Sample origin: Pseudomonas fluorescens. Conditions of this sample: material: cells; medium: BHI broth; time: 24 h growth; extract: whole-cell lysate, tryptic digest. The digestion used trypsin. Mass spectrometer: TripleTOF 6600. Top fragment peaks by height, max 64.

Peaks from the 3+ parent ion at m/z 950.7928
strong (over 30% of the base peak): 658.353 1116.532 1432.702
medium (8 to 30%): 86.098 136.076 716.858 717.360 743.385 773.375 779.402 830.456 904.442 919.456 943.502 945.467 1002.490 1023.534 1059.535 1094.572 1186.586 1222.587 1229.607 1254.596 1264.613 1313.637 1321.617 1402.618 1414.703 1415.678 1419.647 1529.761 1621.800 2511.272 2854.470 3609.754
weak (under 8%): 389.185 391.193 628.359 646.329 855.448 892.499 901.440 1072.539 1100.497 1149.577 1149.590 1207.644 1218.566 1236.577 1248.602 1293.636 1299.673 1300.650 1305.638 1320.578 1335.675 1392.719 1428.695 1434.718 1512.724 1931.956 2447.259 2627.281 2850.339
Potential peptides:
1) NRFDIALDNYVTQAINTQDPGISER: probable, 90%
Theoretical neutral mass: 2849.3944 Da | Error: -13.3 ppm | Explained intensity: 40%
Assigned peaks: y3 (391.19); y6 (658.35); y7 (773.38); y8 (901.44); y9 (1002.49); y10 (1116.53); y11 (1229.61); y12 (1300.65); y13 (1428.70); y14 (1529.76); b5 (646.33); b6 (717.36); b7 (830.46); b8 (945.47); b9 (1059.54); b10 (1222.59); b14 (1621.80); y14-NH3 (1512.72); b17-H2O (1931.96); immonium L/I (86.10); immonium Y (136.08)
Probably mixed in: QMLDHAAEFGYGVPAFNVNNLEQMR, charge 3, m/z 951.11; its peaks: y10 (1264.61); b12 (1320.58); b13 (1419.65); y12 (1432.70)